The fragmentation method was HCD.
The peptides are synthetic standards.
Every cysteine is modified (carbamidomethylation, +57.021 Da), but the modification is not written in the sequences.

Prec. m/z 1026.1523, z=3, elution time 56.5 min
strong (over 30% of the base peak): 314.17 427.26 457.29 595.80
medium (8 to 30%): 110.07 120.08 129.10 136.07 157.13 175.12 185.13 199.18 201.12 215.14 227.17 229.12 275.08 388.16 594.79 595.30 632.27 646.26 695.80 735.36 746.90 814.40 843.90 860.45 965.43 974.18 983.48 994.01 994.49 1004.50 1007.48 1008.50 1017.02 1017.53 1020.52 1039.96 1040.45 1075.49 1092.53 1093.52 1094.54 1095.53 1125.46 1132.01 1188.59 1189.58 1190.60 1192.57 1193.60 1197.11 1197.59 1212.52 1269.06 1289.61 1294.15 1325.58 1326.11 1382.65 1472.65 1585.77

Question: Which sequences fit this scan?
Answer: LAELINCLAGGYDTIFSLCDDYDPGKR (firm, 99%)

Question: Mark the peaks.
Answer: 175.12 y1; 457.29 y4; 965.43 y8; 1125.46 y9; 1325.58 y11; 1472.65 y12; 843.90 y14^2; 1039.96 y18^2; 1075.49 y19^2; 1132.01 y20^2; 1269.06 y22^2; 185.13 b2; 314.17 b3; 427.26 b4; 814.40 b7; 1095.53 b11-NH3; 157.13 a2; 199.18 LI-CO internal; 201.12 SL internal; 215.14 TI internal; 227.17 LI internal; 275.08 NC internal; 120.08 imm F; 136.07 imm Y

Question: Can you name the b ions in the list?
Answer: b2, b3, b4 and b7.